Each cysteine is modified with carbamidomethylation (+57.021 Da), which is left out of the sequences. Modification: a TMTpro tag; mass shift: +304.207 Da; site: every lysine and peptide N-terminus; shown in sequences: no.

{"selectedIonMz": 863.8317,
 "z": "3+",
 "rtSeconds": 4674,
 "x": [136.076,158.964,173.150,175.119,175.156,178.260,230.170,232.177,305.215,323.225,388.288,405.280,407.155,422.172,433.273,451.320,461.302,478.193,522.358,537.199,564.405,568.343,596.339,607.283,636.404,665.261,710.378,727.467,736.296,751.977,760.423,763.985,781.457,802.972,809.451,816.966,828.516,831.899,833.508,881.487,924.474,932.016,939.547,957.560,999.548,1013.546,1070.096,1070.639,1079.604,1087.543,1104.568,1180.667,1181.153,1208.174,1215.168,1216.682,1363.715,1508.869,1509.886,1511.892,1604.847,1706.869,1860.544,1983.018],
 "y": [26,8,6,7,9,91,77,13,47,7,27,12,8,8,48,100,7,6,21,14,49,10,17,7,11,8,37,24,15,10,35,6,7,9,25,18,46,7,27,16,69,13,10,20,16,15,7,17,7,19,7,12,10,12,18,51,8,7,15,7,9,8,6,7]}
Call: QYNVDYKLETYLK
P(correct): 0.99
Theoretical neutral mass: 2588.4672 Da
Share of listed intensity explained: 56%
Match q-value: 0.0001
From protein: COP9 signalosome complex subunit 4 (Cops4, O88544)
Position in protein: 138-150
Organism: Mus musculus
Measured neutral mass: 2588.473 Da
Explained peaks: 136.076 = Imm-Y | 305.215 = tag ion | 405.280 = a1 | 433.273 = b1 | 451.320 = y1 | 564.405 = y2 | 568.343 = a2 | 596.339 = b2 | 710.378 = b3 | 727.467 = y3 | 751.977 = y7++ | 760.423 = b7++ | 781.457 = a4 | 809.451 = b4 | 816.966 = b8++ | 828.516 = y4 | 833.508 = y8++ | 881.487 = b9++ | 924.474 = b5 | 932.016 = b10++ | 939.547 = y5-H2O | 957.560 = y5 | 1013.546 = b11++ | 1070.096 = b12++ | 1070.639 = y6 | 1087.543 = b6

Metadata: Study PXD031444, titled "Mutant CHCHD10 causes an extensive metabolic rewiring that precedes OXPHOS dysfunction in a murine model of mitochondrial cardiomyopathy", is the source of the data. Organism: Mus musculus. Recorded for this sample: material: heart. Digestion protease: trypsin. These are HCD spectra acquired on Orbitrap Fusion Lumos.